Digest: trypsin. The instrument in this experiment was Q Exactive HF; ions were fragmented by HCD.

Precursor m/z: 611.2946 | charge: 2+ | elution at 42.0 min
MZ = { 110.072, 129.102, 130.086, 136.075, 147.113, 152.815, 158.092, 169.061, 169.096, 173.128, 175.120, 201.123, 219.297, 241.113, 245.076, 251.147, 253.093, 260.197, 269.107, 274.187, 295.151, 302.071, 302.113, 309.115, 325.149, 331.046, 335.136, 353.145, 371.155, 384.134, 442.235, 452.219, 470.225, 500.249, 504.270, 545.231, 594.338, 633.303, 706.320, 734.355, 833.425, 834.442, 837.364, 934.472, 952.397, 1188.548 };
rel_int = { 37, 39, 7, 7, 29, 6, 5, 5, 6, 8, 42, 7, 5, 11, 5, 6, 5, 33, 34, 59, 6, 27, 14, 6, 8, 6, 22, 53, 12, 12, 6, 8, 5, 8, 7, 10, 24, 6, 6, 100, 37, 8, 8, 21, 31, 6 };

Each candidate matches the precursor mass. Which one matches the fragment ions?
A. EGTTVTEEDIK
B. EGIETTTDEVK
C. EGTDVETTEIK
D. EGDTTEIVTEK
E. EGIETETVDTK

A

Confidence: confident
Peak assignments: 129.102 [y1-18] | 130.086 [y1-17] | 147.113 [y1] | 169.061 [b2-18] | 260.197 [y2] | 371.155 [b4-18] | 470.225 [b5-18] | 504.270 [y4] | 633.303 [y5] | 734.355 [y6] | 833.425 [y7] | 934.472 [y8]